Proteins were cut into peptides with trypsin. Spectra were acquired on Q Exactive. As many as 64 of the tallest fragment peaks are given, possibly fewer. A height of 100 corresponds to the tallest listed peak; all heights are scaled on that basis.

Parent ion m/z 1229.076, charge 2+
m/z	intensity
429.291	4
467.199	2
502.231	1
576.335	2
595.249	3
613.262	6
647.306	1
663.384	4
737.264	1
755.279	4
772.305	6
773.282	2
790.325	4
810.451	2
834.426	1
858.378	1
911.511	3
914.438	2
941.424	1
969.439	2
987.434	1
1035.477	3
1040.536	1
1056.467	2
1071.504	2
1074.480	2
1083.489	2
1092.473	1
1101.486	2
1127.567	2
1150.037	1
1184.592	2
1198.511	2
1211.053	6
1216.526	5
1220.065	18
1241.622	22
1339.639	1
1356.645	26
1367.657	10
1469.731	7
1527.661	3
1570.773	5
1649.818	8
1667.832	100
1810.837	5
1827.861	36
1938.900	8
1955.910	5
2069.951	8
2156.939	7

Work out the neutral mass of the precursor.
The expression (m/z − 1.00728) × 2 evaluates to 2456.137 Da.

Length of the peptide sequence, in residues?
Its length is 24 residues.

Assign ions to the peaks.
663.384 is y6; 810.451 is y7 +F; 911.511 is y8 +T; 1040.536 is y9 +E; 1127.567 is y10 +S; 1184.592 is y11 +G; 1241.622 is y12 +G; 1356.645 is y13 +D; 1469.731 is y14 +I; 1570.773 is y15 +T; 1667.832 is y16 +P; 834.426 is y16++; 1827.861 is y17 +C[Carbamidomethyl]; 914.438 is y17++; 1955.910 is y18 +Q; 2069.951 is y19 +N; 1035.477 is y19++; 1150.037 is y22++ +GTA; 502.231 is b6; 790.325 is b8 +QC[Carbamidomethyl]; 1101.486 is b11 +PTI; 1216.526 is b12 +D; 2156.939 is b21; 1339.639 is y13-NH3; 1649.818 is y16-H2O; 1810.837 is y17-NH3; 1938.900 is y18-NH3; 969.439 is y18-H2O++; 613.262 is b7-NH3; 772.305 is b8-H2O; 773.282 is b8-NH3; 1083.489 is b11-H2O; 1198.511 is b12-H2O; 1220.065 is prec-H2O++

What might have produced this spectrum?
{"GTGTANQC[Carbamidomethyl]PTIDGGSETFSFKPGK": "very strong, 99%"}

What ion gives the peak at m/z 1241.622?
m/z 1241.622 = y12; the last 12 residues (GGSETFSFKPGK), charge 1+.

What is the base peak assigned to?
What appears at m/z 1667.832 is y16, namely the last 16 residues (PTIDGGSETFSFKPGK), charge 1+.